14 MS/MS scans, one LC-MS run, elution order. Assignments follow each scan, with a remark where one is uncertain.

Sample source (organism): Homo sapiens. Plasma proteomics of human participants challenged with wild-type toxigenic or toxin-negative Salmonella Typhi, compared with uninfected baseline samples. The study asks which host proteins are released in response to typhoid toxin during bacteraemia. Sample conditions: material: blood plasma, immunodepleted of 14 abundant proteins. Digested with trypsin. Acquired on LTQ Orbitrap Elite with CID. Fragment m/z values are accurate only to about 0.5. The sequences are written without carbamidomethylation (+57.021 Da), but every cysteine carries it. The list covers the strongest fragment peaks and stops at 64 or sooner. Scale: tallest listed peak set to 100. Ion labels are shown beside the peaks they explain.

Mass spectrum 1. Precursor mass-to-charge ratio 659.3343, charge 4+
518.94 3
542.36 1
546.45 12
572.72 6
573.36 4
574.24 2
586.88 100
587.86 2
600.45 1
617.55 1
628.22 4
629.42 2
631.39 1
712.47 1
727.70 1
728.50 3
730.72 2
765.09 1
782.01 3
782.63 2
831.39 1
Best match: no confident match

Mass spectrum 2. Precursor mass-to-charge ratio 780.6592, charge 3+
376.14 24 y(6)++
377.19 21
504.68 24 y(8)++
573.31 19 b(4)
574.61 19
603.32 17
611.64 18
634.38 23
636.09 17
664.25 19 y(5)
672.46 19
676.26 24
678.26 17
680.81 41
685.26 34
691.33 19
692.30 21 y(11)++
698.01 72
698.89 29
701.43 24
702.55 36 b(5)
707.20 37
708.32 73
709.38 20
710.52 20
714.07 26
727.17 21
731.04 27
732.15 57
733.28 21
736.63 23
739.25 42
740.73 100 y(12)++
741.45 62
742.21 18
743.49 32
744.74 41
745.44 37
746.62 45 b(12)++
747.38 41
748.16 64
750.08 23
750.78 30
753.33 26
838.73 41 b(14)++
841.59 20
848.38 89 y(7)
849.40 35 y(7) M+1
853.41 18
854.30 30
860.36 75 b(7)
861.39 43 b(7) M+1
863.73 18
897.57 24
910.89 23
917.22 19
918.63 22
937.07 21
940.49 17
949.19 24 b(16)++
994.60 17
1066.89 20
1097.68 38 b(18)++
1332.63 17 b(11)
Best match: (+27.99)-RPYQEGTPCSQCPSGYHCK - fairly high
PTMs: formylation on the N-terminus
Theoretical neutral mass: 2338.9518 Da
Source protein: Peptidase inhibitor 16 (PI16, Q6UXB8)
Residues: 175-193

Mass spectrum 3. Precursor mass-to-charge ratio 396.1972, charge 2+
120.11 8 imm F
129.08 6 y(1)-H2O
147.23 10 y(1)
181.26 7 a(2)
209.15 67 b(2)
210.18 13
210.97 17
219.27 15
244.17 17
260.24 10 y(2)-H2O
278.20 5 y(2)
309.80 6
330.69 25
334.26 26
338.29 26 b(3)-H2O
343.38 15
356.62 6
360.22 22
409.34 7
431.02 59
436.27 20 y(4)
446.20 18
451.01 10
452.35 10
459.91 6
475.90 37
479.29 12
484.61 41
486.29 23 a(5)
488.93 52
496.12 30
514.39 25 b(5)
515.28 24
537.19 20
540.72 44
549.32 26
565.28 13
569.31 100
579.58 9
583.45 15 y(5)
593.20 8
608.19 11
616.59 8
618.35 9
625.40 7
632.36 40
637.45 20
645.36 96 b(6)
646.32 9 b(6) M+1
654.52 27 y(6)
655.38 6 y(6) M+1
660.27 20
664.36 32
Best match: HAFSAMK - high
PTMs: none
Theoretical neutral mass: 790.3796 Da
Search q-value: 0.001
Source protein: Plasma protease C1 inhibitor (SERPING1, P05155)
Residues: 155-161

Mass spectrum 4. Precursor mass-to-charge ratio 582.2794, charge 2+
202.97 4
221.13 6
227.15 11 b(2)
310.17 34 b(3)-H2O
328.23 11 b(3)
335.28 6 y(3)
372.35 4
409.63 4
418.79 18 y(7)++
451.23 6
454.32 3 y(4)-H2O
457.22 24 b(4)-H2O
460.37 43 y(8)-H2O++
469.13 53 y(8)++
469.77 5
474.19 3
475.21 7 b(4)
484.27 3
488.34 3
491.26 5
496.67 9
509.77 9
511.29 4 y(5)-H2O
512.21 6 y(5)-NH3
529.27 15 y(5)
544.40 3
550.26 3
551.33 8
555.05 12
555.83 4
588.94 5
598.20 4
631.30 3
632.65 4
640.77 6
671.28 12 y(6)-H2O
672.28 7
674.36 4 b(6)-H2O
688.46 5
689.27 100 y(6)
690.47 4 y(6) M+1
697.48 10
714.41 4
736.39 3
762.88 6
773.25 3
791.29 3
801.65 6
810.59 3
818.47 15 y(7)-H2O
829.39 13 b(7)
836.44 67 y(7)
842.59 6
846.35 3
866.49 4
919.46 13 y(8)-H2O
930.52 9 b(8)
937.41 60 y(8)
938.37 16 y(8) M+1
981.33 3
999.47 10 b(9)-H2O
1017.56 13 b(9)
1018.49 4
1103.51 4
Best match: (+27.99)-VVTFCGHTSK - fairly high
PTMs: formylation on the N-terminus
Theoretical neutral mass: 1162.5441 Da
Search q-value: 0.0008
Source protein: Complement C1q subcomponent subunit C (C1QC, P02747)
Residues: 189-198

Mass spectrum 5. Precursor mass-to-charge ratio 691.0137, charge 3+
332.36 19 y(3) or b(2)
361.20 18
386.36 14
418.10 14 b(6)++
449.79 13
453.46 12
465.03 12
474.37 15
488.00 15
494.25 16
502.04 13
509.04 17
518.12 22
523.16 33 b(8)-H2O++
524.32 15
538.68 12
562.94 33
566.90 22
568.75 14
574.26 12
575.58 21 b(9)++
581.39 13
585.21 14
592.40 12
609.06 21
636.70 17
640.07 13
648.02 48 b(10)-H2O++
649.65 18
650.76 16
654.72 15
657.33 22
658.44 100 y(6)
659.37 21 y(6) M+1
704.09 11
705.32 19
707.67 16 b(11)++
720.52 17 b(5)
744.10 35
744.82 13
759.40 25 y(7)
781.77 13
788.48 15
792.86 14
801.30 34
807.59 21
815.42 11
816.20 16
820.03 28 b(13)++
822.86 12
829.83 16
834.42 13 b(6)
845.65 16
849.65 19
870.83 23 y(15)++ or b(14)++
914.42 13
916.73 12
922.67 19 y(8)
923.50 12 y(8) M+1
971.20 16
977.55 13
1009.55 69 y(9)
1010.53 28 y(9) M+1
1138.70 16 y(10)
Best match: (+27.99)-FRKPYNVESYTPQTQGK - low; or FRK(+27.99)PYNVESYTPQTQGK - very low

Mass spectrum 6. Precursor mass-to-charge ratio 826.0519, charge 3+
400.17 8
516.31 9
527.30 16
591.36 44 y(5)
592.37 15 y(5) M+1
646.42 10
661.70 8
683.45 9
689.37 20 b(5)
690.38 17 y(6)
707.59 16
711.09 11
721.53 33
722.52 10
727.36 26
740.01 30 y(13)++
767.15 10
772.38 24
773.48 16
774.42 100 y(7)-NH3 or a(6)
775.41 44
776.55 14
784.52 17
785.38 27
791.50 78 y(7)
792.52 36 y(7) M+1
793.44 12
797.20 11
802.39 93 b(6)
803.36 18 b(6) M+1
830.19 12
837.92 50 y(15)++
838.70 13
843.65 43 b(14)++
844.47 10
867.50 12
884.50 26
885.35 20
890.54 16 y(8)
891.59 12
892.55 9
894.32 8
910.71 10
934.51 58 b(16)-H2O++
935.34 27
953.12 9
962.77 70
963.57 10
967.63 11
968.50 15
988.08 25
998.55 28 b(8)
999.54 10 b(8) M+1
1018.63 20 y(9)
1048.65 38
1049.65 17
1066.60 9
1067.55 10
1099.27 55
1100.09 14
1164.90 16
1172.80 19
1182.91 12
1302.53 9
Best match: (+27.99)-RQECSIPVCGQDQVTVAM(+15.99)TPR - very low

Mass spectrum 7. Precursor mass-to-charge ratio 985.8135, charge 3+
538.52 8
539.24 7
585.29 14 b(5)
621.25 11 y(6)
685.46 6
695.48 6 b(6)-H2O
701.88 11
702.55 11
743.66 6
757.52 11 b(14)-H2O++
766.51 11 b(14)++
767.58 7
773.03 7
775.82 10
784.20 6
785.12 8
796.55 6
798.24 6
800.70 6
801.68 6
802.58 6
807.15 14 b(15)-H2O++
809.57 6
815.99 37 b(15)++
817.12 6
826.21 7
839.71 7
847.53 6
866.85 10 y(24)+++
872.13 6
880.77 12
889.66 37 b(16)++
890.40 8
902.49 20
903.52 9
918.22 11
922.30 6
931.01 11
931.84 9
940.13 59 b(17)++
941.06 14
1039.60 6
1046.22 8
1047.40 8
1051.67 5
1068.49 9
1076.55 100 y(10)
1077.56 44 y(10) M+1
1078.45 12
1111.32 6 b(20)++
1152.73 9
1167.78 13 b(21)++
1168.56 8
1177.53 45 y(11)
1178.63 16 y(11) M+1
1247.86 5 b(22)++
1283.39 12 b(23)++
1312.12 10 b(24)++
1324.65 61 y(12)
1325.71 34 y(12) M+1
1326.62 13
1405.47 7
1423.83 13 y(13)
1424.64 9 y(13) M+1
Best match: EVKVEKPTADAEAYVFTPNMICAGGEK as its M+1 isotope - low; or EVKVEKPTADAEAYVFTPN(+0.98)MICAGGEK - very low
Source protein: Complement C1s subcomponent (C1S, P09871)
Residues: 597-623

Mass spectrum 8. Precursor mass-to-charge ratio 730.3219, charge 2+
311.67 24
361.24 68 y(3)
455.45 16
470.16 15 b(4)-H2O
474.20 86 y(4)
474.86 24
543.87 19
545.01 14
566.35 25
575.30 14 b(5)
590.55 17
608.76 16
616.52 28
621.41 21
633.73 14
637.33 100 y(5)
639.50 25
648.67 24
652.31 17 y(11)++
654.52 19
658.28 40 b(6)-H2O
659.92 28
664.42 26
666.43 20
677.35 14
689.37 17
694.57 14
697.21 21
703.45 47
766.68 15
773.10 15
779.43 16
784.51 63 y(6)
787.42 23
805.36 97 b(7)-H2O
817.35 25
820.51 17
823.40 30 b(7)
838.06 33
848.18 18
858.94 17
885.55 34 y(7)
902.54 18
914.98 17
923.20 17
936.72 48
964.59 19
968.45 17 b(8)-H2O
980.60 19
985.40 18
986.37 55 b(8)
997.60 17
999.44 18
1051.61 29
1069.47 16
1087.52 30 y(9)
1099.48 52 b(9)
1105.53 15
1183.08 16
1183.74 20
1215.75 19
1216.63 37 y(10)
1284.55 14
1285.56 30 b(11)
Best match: (+27.99)-QSEDSTFYLGER - fairly high
PTMs: formylation on the N-terminus
Theoretical neutral mass: 1458.6263 Da
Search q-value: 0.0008
Source protein: Ceruloplasmin (CP, P00450)
Residues: 721-732

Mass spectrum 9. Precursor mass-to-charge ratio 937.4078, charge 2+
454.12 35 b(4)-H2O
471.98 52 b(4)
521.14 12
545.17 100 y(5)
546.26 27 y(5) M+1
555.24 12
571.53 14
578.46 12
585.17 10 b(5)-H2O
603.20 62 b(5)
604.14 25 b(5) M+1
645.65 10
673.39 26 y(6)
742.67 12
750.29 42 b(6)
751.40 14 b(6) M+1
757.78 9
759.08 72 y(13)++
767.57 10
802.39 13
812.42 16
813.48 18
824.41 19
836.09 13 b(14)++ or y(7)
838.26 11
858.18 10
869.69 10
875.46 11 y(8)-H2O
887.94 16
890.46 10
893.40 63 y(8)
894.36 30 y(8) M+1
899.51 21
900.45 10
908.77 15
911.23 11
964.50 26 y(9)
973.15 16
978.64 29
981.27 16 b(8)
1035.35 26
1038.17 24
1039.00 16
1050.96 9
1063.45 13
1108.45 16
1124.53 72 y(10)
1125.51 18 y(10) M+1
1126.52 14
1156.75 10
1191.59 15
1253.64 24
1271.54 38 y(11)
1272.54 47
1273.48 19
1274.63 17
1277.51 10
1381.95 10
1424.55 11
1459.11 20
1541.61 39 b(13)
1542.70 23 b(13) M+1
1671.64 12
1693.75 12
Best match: (+27.99)-ITDNMFCAGYKPDEGK - fairly high
PTMs: formylation on the N-terminus
Theoretical neutral mass: 1872.8022 Da
Source protein: Prothrombin (F2, P00734)
Residues: 544-559

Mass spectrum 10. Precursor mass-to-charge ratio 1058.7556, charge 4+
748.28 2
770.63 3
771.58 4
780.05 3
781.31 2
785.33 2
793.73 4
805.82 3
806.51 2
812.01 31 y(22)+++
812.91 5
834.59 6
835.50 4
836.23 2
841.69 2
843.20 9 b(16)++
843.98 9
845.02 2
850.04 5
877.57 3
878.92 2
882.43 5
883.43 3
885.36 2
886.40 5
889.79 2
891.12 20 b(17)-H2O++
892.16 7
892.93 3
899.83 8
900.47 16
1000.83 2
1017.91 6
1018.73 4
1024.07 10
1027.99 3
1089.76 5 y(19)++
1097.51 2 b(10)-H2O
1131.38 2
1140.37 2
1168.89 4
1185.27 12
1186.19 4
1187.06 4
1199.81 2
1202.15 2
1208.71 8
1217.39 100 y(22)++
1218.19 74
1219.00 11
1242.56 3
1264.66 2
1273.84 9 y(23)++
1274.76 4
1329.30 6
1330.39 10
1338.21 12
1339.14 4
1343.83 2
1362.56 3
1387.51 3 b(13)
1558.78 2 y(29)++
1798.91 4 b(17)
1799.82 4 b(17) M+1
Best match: TPFVTHPGYDTGNGIQLPGTSGQQPSVGQQM(+15.99)IFEEHGFR as its M+1 isotope - low; or TPFVTHPGYDTGN(+0.98)GIQLPGTSGQQPSVGQQM(+15.99)IFEEHGFR - very low; or TPFVTHPGYDTGNGIQLPGTSGQQPSVGQQ(+0.98)M(+15.99)IFEEHGFR - very low; or TPFVTHPGYDTGNGIQLPGTSGQQPSVGQ(+0.98)QM(+15.99)IFEEHGFR - very low

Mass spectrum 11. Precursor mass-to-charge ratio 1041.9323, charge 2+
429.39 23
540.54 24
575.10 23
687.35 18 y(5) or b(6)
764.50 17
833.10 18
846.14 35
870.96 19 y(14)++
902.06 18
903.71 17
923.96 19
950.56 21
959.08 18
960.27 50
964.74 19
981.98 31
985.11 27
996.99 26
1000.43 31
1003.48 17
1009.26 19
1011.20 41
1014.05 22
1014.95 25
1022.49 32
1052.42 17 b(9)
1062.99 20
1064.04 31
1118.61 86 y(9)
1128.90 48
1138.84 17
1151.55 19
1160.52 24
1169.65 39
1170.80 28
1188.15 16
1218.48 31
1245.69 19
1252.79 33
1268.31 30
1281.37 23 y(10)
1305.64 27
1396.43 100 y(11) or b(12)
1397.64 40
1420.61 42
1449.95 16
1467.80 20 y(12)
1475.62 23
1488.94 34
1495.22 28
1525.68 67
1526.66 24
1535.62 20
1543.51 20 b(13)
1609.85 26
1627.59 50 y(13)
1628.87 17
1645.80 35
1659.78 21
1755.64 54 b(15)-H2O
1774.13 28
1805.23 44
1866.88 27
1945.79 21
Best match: (+27.99)-GQELCADYSENTFTEYK - medium

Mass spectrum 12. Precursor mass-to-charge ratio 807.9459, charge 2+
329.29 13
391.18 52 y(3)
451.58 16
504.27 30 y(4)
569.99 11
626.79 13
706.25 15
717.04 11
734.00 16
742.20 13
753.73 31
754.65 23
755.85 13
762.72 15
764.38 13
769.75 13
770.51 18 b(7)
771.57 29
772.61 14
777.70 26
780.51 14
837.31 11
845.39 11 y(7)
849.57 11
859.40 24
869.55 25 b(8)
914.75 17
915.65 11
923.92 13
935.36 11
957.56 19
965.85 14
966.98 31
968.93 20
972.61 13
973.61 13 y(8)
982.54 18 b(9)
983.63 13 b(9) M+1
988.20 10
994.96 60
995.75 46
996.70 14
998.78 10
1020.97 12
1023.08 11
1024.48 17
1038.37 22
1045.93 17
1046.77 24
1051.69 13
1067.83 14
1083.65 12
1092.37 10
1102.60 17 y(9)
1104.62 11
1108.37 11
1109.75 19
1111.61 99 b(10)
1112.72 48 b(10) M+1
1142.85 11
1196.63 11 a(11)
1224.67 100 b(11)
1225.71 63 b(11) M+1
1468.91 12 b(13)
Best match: RVAEGT(+27.99)QVLELPFK - low; or (+27.99)-RVAEGTQVLELPFK - very low

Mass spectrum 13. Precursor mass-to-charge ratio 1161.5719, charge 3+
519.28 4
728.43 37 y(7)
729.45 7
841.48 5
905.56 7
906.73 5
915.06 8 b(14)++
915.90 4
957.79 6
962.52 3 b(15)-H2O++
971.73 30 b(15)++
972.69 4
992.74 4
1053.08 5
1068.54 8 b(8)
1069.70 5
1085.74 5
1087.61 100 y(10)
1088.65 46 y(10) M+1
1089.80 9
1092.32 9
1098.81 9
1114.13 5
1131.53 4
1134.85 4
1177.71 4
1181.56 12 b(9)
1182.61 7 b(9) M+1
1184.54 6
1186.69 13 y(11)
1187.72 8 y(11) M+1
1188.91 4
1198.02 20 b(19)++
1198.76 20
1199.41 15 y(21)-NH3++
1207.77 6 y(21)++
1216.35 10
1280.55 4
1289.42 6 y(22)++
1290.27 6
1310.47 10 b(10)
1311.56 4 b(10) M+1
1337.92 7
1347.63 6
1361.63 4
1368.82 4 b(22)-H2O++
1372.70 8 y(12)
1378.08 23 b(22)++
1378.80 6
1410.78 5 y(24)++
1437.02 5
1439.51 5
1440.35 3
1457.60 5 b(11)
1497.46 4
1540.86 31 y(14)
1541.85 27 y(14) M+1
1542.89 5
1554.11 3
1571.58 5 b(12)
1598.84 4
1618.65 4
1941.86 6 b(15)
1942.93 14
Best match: YYYDGKDYIEFNKEIPAWVPFDPAAQITK as its M+1 isotope - fairly high
PTMs: none
Theoretical neutral mass: 3480.6918 Da
Source protein: Zinc-alpha-2-glycoprotein (AZGP1, P25311)
Residues: 137-165

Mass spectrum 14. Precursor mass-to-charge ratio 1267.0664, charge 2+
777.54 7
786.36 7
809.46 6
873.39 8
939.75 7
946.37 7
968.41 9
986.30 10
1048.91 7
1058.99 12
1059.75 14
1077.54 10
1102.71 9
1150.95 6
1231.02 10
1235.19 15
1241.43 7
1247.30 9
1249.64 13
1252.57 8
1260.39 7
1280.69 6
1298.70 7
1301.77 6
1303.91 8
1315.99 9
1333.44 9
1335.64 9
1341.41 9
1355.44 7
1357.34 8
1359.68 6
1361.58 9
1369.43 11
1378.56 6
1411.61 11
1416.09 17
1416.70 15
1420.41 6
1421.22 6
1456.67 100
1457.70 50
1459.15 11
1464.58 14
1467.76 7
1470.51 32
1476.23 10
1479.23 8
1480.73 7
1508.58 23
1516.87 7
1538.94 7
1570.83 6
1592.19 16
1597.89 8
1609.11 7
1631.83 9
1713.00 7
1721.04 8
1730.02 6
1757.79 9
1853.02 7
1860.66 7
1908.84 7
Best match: no confident match